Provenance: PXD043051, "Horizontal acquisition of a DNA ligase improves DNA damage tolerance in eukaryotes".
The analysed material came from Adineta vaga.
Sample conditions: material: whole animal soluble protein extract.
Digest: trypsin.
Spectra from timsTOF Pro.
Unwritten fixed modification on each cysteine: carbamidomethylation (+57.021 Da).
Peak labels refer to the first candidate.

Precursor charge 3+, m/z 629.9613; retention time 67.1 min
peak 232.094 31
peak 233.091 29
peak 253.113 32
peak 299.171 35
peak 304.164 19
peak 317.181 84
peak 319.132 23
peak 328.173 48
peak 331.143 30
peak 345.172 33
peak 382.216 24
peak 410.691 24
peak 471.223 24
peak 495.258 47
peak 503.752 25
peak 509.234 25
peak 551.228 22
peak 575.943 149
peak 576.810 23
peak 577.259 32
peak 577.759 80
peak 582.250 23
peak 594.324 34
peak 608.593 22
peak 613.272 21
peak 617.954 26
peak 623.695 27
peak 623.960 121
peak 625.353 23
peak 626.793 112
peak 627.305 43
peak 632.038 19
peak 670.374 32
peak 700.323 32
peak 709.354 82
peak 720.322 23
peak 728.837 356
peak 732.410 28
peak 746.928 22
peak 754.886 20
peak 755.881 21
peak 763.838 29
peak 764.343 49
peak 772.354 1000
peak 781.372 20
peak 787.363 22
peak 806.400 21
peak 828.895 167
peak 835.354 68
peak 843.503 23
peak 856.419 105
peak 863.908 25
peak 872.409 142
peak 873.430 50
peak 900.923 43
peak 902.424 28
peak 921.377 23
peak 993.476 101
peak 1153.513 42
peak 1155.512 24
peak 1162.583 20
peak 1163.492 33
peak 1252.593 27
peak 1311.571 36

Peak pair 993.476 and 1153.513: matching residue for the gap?
The gap is 160.037, which matches cysteine (C) with carbamidomethylation, residue mass 160.031.

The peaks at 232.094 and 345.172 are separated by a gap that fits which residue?
Gap of 113.078 observed, consistent with residue mass 113.084 for leucine or isoleucine (L/I).

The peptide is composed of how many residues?
Peptide length = 17 residues.

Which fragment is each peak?
495.258  y4
594.324  y5 +V
709.354  y6 +D
856.419  y7 +F
993.476  y8 +H
1153.513  y9 +C
577.259  y9²⁺
1252.593  y10 +V
626.793  y10²⁺
700.323  y11²⁺ +F
728.837  y12²⁺ +G
772.354  y13²⁺ +S
828.895  y14²⁺ +I
872.409  y15²⁺ +S
900.923  y16²⁺ +G
232.094  b3 +SGS
345.172  b4 +I
720.322  y12-NH3²⁺
763.838  y13-NH3²⁺
863.908  y15-NH3²⁺
471.223  b6-H2O
317.181  a4
623.960  p-H2O³⁺
304.164  int(GFV)
764.343  y13-NH3²⁺ iso1

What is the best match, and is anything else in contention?
1. SGSISGFVCHFDVNFSK: 99%

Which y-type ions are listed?
y4, y5, y6, y7, y8, y9, y10, y11, y12, y13, y14, y15 and y16.

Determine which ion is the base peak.
The ion y13²⁺ accounts for m/z 772.354: the last 13 residues (SGFVCHFDVNFSK), charge 2+.